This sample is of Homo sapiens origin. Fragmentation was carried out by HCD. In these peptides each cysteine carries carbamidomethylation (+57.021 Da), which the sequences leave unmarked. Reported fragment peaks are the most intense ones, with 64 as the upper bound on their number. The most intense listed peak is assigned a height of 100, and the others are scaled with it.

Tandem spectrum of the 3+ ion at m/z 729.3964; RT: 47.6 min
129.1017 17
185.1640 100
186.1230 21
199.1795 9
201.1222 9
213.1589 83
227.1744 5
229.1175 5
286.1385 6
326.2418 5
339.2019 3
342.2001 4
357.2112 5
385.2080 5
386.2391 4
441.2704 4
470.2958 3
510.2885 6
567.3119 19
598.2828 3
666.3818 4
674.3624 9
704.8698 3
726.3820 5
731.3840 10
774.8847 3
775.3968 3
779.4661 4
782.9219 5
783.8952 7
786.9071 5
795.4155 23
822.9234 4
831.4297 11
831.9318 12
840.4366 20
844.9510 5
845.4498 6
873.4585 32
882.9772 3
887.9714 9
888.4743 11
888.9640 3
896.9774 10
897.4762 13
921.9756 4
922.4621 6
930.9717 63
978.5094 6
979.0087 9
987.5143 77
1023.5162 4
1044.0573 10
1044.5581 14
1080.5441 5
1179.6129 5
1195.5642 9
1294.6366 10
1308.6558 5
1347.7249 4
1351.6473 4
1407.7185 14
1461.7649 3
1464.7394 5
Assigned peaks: y4 at 510.2885 | y5 at 567.3119 | y6 at 666.3818 | y7 at 779.4661 | y12 at 1347.7249 | y12²⁺ at 674.3624 | y13 at 1461.7649 | y13²⁺ at 731.3840 | y14²⁺ at 795.4155 | y15²⁺ at 844.9510 | y16²⁺ at 873.4585 | y17²⁺ at 930.9717 | y18²⁺ at 987.5143 | y19²⁺ at 1044.0573 | b2 at 213.1589 | b3 at 326.2418 | b4 at 441.2704 | b13 at 1407.7185 | y14-NH3²⁺ at 786.9071 | y17-H2O²⁺ at 921.9756 | y17-NH3²⁺ at 922.4621 | y18-H2O²⁺ at 978.5094 | y18-NH3²⁺ at 979.0087 | a2 at 185.1640 | GK internal at 186.1230 | LL-CO internal at 199.1795 | SL internal at 201.1222 | LL internal at 227.1744 | LD internal at 229.1175 | LDG internal at 286.1385 | LLD internal at 342.2001 | LDGV internal at 385.2080 | GKSL internal at 386.2391 | y15²⁺ 13C at 845.4498 | y19²⁺ 13C at 1044.5581
Possible identities: {"VLLDGVQNPRAEDLVGKSLY": 0.99}
Modifications: none | Chemical formula: C97H160N26O31 | Monoisotopic mass: 2185.1743 Da | Organism: Homo sapiens | Measured neutral mass: 2185.167 Da | Residues the ladder does not order: P9-D13, K17-Y20